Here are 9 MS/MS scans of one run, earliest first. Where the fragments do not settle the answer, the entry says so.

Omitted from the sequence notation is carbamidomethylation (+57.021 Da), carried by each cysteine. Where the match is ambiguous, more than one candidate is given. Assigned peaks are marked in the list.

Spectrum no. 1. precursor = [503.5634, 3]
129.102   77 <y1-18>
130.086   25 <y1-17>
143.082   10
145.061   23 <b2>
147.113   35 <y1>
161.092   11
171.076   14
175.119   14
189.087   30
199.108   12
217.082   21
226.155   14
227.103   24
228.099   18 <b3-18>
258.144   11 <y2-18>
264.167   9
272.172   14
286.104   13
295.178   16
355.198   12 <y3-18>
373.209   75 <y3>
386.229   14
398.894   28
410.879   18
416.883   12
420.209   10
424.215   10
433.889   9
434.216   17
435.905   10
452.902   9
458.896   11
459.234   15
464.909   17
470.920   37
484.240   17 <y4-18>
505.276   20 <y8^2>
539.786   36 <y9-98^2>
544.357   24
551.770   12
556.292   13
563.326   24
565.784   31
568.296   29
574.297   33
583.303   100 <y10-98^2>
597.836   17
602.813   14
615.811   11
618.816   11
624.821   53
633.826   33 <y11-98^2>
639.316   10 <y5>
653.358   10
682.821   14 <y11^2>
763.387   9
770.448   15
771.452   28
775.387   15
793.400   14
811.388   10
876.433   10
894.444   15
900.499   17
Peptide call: GSTSS[+79.9663]TRLHEPEK (prob. 90%); GSTSST[+79.9663]RLHEPEK (prob. 5%)
The peaks do not settle the modification site.

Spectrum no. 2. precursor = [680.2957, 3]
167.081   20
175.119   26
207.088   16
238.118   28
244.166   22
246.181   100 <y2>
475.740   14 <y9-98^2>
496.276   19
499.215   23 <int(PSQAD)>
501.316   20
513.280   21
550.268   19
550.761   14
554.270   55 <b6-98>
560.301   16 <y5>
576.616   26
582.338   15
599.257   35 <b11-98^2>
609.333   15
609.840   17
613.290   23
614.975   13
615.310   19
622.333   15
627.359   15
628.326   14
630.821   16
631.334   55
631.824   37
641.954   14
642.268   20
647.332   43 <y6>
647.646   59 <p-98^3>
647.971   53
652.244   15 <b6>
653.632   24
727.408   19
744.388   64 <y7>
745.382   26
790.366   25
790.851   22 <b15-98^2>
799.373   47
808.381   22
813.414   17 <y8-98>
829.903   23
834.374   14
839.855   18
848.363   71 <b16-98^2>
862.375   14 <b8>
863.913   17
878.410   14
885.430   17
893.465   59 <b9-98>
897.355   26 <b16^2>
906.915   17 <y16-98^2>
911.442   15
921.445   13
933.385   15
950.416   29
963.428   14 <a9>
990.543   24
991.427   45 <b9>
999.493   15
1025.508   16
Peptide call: AGEARS[+79.9663]PLEHS[+79.9663]PSQADVK (prob. 99%)
Source protein: Voltage-gated delayed rectifier potassium channel KCNH5 (Kcnh5, Q920E3)
Position in protein: 878-895

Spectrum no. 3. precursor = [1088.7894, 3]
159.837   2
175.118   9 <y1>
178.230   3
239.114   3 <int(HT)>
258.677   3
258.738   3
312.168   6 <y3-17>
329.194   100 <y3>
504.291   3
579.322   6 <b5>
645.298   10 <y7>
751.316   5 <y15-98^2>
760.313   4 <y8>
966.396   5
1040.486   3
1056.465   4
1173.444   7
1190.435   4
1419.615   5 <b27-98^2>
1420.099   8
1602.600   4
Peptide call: LSLQHTQQNADGQEDGES[+79.9663]ERNSDGSGDPGR (prob. 30%); LSLQHTQQNADGQEDGESERNS[+79.9663]DGSGDPGR (prob. 30%)
The peaks do not settle the modification site.

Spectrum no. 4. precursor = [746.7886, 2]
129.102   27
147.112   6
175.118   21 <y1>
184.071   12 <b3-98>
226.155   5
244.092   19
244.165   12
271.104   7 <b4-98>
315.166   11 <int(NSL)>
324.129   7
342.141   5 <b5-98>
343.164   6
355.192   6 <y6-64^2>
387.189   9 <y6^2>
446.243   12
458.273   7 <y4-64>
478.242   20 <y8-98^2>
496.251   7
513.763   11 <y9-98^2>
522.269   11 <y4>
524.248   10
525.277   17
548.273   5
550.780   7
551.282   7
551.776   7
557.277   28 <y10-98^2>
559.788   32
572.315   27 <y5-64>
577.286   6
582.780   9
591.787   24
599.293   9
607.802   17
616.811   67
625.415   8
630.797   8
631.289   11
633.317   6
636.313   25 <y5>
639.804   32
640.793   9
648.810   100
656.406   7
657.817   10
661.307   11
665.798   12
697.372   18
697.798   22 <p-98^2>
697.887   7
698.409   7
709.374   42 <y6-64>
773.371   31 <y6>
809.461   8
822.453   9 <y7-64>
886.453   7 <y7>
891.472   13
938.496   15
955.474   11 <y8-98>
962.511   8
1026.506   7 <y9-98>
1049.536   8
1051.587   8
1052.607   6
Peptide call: GGS[+79.9663]SAS[+79.9663]LHNSLM[+15.9949]R (prob. 85%); GGSS[+79.9663]AS[+79.9663]LHNSLM[+15.9949]R (prob. 10%)
The peaks do not settle the modification site.
Source protein: Sodium/potassium/calcium exchanger 2 (Slc24a2, Q8BUN9)
Position in protein: 332-344

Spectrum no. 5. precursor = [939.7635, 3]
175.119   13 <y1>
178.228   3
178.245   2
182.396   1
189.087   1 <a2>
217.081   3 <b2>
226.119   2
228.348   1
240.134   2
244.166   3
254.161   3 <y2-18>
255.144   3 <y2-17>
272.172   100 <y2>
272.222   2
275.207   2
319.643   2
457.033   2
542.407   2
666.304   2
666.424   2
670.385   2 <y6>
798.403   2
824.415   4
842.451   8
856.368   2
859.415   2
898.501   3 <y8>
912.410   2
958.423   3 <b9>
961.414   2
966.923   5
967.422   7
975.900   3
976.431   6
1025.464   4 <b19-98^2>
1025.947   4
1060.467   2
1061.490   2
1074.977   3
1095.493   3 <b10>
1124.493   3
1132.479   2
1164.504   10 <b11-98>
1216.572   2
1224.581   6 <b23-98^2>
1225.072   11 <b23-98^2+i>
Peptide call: SESGTNPREHS[+79.9663]PSESEKEVVIADPR (prob. 60%); SESGTNPREHSPSES[+79.9663]EKEVVIADPR (prob. 15%); SESGTNPREHSPS[+79.9663]ESEKEVVIADPR (prob. 10%)
The peaks do not settle the modification site.
Source protein: Transcriptional repressor NF-X1 (Nfx1, B1AY10)
Position in protein: 137-161

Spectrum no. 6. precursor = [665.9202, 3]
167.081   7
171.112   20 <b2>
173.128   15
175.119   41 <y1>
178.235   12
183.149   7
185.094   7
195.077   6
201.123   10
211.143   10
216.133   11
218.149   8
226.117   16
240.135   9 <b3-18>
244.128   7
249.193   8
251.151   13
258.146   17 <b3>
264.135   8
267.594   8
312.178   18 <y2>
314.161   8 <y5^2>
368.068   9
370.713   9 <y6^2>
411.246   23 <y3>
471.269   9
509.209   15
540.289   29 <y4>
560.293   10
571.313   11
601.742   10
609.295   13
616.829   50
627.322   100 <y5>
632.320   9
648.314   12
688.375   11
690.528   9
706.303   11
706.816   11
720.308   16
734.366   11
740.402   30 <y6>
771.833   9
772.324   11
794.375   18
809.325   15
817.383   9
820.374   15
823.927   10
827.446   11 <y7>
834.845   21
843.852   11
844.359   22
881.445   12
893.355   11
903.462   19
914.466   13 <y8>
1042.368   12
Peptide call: IGSMS[+79.9663]DES[+79.9663]DSSLSEVHR (prob. 45%); IGS[+79.9663]MS[+79.9663]DESDSSLSEVHR (prob. 30%); IGS[+79.9663]MSDES[+79.9663]DSSLSEVHR (prob. 20%)
The peaks do not settle the modification site.
Source protein: Isoform 2 of Kinesin-like protein KIF21A (Kif21a, Q9QXL2-2)
Position in protein: 1203-1219

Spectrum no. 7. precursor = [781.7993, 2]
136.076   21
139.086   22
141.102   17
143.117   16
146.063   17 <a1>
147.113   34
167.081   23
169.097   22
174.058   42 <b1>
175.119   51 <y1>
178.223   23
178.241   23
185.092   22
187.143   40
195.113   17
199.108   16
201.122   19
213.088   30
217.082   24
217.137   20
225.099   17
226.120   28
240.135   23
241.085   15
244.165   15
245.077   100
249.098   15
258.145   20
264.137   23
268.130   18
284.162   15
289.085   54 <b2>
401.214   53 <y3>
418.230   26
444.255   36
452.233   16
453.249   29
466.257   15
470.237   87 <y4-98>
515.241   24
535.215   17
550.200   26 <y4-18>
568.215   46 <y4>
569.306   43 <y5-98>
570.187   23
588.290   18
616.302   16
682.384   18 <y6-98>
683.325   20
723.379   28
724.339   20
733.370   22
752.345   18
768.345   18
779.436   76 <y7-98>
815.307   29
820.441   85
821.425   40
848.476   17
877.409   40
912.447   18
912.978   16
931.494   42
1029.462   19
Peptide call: [+42.0106]-MDETS[+79.9663]PLVS[+79.9663]PER (prob. 85%); [+42.0106]-MDET[+79.9663]SPLVS[+79.9663]PER (prob. 10%)
The peaks do not settle the modification site.
Source protein: Phosphatidylinositol 4-kinase type 2-alpha (Pi4k2a, Q2TBE6)
Position in protein: 1-12

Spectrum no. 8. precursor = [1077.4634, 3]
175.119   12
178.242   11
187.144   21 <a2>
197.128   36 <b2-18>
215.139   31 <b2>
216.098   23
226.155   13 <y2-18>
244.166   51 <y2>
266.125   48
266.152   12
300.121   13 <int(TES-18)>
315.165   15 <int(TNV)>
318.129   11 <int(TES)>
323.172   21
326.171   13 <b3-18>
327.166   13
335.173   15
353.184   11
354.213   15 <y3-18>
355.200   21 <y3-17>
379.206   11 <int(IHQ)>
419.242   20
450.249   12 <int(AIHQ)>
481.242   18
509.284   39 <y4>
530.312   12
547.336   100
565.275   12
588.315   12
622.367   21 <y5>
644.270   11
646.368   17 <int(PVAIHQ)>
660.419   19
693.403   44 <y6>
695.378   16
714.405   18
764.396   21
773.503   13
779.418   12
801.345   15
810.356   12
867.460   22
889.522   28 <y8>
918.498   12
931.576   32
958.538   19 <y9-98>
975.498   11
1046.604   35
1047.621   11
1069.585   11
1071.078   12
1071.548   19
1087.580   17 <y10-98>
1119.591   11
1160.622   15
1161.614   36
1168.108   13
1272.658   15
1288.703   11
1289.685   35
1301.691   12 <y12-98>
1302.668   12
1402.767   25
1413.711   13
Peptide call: LTESMTNVLEGDS[+79.9663]MDQDVES[+79.9663]PVAIHQPK (prob. 30%); LTESMT[+79.9663]NVLEGDSMDQDVES[+79.9663]PVAIHQPK (prob. 30%); LTES[+79.9663]MTNVLEGDSMDQDVES[+79.9663]PVAIHQPK (prob. 25%); LT[+79.9663]ESMTNVLEGDSMDQDVES[+79.9663]PVAIHQPK (prob. 5%)
The peaks do not settle the modification site.
Source protein: G protein-activated inward rectifier potassium channel 2 (Kcnj6, P48542)
Position in protein: 6-33

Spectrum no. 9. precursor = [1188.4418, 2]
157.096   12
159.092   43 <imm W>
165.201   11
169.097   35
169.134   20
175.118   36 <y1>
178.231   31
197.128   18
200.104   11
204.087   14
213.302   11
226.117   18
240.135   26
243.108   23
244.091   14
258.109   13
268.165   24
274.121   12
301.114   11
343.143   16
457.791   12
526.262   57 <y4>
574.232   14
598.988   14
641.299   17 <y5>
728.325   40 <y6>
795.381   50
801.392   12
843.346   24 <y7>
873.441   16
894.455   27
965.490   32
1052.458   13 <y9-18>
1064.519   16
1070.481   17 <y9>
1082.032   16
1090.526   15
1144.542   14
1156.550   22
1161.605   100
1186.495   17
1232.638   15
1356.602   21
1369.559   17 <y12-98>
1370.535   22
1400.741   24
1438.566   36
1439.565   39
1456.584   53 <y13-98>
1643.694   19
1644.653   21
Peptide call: SGMSSWWSS[+79.9663]DDNLDSDSTYR (prob. 85%); SGMSSWWS[+79.9663]SDDNLDSDSTYR (prob. 5%)
The peaks do not settle the modification site.
Source protein: Disks large-associated protein 2 (Dlgap2, Q8BJ42)
Position in protein: 294-313

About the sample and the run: The biological material was derived from Mus musculus. Conditions of this sample: strain: C57; material: sensorimotor cortex homogenate; treatment: monomeric alpha-synuclein (control); time: 3 months post-injection; extract: phosphopeptide enrichment (PolyMAC). Digestion of the proteins employed trypsin. Mass spectrometer Orbitrap Fusion Lumos, fragmentation HCD.